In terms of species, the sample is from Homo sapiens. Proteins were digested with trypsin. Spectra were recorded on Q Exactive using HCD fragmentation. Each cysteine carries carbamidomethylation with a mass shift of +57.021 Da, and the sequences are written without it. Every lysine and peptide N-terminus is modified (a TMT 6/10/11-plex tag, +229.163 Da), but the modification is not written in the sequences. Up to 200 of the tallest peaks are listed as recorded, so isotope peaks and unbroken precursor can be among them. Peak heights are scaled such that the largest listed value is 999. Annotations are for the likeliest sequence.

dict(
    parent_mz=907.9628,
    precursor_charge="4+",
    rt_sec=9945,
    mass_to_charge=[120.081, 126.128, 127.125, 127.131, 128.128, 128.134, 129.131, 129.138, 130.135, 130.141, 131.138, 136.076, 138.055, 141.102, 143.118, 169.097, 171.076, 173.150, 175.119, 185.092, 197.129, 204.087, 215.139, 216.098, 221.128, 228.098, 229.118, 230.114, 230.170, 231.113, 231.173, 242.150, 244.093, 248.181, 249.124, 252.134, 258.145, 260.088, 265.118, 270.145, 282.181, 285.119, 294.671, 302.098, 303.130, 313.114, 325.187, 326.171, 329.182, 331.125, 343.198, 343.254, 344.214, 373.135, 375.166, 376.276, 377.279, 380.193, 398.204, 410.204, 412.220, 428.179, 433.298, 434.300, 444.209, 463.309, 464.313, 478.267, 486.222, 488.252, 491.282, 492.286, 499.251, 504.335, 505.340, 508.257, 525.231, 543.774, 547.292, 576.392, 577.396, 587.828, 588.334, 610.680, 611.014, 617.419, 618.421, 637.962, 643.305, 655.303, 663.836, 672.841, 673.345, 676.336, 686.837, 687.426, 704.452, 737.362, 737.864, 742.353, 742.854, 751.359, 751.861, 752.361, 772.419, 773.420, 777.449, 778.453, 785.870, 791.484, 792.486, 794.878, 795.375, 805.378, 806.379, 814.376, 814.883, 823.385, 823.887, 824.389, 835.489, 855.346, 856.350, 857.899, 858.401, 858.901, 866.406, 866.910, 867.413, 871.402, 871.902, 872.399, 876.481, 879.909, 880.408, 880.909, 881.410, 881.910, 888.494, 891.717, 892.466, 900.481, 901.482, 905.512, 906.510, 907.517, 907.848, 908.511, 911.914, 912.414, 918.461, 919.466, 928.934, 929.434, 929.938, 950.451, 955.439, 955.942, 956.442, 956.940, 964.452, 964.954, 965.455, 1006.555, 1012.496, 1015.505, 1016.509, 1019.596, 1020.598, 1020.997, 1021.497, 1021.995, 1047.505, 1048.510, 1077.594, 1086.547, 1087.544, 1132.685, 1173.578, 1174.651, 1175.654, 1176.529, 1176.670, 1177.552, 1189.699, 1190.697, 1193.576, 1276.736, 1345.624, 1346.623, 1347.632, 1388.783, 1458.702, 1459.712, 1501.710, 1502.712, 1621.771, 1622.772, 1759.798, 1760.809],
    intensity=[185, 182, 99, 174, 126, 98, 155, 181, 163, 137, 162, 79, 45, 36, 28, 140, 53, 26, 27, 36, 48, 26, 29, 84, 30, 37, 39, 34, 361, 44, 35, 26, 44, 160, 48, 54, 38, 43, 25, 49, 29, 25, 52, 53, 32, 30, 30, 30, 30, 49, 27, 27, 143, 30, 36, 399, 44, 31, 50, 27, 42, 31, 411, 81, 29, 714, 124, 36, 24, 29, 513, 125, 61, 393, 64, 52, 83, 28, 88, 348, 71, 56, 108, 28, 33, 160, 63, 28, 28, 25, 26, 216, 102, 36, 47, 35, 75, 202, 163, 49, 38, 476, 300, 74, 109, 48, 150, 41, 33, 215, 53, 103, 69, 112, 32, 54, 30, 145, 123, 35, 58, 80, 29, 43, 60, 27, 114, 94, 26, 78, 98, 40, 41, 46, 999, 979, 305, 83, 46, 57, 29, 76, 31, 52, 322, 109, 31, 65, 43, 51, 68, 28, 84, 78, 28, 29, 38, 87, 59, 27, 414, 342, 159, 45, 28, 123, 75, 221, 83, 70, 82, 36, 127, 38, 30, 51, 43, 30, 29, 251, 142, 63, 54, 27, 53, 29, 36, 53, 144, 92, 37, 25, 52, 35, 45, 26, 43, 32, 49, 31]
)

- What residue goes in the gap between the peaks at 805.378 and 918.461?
  The gap is 113.083, which matches leucine or isoleucine (L/I), residue mass 113.084.

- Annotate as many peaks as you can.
  y2 463.309
y1 376.276
intact tag 230.170
y3 576.392
y7 1019.596
y5 791.484
imm F 120.081
tag reporter 126.128
tag reporter 129.138
tag reporter 127.131
tag reporter 130.135
tag reporter 131.138
tag reporter 129.131
y4-17(2+) 344.214
tag reporter 130.141
b7 1047.505
tag reporter 128.128
y2 isotope 464.313
b5 805.378
tag reporter 127.125
tag reporter 128.134
b3 547.292
y7 isotope 1020.598
y4 704.452
y3 isotope 577.396
b6 918.461
y5 isotope 792.486
y9 1189.699
y10 1276.736
internal-DSQ 331.125
b14-64 1759.798
y6-18 888.494
b11-64 1501.710
y1 isotope 377.279
internal-SGI 258.145
b7 isotope 1048.510
b4 676.336
y4-17 687.426
intact tag isotope 231.173
b5 isotope 806.379
b14-64 isotope 1760.809
y8 1132.685
internal-DSQ-18 313.114
internal-SQI 329.182
y9 isotope 1190.697
internal-IDSQ 444.209
internal-PAI 282.181
b6 isotope 919.466
b11-64 isotope 1502.712

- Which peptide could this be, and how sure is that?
  TTDEELEEM(ox)LESGNPAIFTSGIIDSQISK 99%
Likely co-fragmented peptide: NFPPSQDASGDLYTTSSQLTLPATQCLAGK [z=4] - y2 433.298, b2 491.282, y3 504.335, b3 588.334, y4 617.419, b5 772.419, y5 777.449, b6 900.481, y6 905.512, y7 1006.555, b7 1015.505, y8 1077.594, b8 1086.547, b9 1173.578, y9 1174.651, b11 1345.624, y11 1388.783, b12 1458.702, b13 1621.771